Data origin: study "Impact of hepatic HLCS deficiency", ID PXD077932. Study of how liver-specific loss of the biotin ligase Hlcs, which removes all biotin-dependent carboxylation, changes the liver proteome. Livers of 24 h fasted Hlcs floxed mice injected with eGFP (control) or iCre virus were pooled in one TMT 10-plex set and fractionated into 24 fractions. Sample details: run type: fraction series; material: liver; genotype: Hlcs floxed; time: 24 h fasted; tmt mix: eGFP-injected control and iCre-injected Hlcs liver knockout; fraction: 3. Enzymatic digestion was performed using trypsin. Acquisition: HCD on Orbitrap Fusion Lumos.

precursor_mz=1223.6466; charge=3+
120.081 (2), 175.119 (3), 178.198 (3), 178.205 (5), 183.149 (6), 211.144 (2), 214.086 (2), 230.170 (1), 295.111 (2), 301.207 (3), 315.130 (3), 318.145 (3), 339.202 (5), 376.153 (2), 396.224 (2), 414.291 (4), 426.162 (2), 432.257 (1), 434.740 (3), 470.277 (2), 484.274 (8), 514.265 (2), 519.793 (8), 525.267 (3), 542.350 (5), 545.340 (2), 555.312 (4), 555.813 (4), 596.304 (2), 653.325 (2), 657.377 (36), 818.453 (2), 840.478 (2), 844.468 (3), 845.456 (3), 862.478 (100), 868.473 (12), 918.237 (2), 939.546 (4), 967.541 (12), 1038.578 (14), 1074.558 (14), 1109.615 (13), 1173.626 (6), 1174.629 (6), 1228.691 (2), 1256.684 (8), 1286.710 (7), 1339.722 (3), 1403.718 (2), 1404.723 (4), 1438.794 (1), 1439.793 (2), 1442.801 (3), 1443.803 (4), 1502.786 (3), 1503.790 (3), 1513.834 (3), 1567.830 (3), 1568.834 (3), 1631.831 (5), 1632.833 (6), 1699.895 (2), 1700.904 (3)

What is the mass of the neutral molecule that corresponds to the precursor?
3667.918 Da [(m/z − 1.00728) × 3].

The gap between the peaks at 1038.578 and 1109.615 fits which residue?
A gap of 71.037 fits alanine (A), residue mass 71.037.

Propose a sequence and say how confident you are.
[+229.1629]-ALQDPNVAAFM[+15.9949]VEPIQGEAGVIVPDPGYLTGVR [99%]

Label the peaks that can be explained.
* 120.081 = imm F
* 175.119 = y1
* 183.149 = internal PI-28
* 211.144 = internal PI
* 230.170 = tag ion
* 295.111 = internal FM[+15.9949]
* 301.207 = b1
* 315.130 = internal QGE
* 318.145 = internal PGY
* 339.202 = internal PIQ
* 376.153 = internal M[+15.9949]VE
* 396.224 = internal PIQG
* 414.291 = b2
* 432.257 = y4
* 525.267 = internal PIQGE
* 542.350 = b3
* 545.340 = y5
* 596.304 = internal PIQGEA
* 657.377 = b4
* 840.478 = a6
* 844.468 = y8-18
* 845.456 = y8-17
* 862.478 = y8
* 868.473 = b6
* 939.546 = a7
* 967.541 = b7
* 1038.578 = b8
* 1074.558 = y10
* 1109.615 = b9
* 1173.626 = y11
* 1174.629 = y11 M+1
* 1228.691 = a10
* 1256.684 = b10
* 1286.710 = y12
* 1339.722 = b11-64
* 1403.718 = b11
* 1404.723 = b11 M+1
* 1438.794 = b12-64
* 1439.793 = b12-64 M+1
* 1442.801 = y14
* 1443.803 = y14 M+1
* 1502.786 = b12
* 1503.790 = b12 M+1
* 1513.834 = y15
* 1567.830 = b13-64
* 1568.834 = b13-64 M+1
* 1631.831 = b13
* 1632.833 = b13 M+1
* 1699.895 = y17
* 1700.904 = y17 M+1

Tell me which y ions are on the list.
y1, y4, y5, y8, y10, y11, y12, y14, y15 and y17.

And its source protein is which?
Ornithine aminotransferase, mitochondrial (Oat, P29758), residues 218 to 250.

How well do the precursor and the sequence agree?
The calculated m/z comes out at 1223.6447, for an error of +1.6 ppm.

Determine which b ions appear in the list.
b1, b2, b3, b4, b6, b7, b8, b9, b10, b11, b12 and b13.